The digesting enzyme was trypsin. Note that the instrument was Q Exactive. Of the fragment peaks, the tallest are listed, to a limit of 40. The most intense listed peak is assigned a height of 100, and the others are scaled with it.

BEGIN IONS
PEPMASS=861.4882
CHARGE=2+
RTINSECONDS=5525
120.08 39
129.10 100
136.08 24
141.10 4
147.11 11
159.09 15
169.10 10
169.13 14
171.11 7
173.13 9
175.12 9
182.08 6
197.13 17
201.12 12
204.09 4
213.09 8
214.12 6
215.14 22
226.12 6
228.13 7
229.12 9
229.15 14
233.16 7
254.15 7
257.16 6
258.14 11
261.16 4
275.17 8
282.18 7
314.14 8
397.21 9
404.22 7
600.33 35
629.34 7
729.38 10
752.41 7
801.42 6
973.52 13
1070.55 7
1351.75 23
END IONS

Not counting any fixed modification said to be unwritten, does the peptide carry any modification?
None.

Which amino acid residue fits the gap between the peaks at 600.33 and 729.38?
The gap amounts to 129.05; the matching residue is glutamate (E) at residue mass 129.04.

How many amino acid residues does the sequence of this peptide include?
Peptide length = 15 residues.

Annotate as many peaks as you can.
y1 at 147.11, y2 at 275.17, y3 at 404.22, y5 at 600.33, y6 at 729.38, y12 at 1351.75, y1-H2O at 129.10, y2-H2O at 257.16, y2-NH3 at 258.14, a2 at 215.14, PAL internal at 282.18, PALD internal at 397.21

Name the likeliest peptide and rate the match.
EIKPALDLLEPVEQK
How sure: 99%

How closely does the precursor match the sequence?
m/z (calc) = 861.4878; error = +0.4 ppm.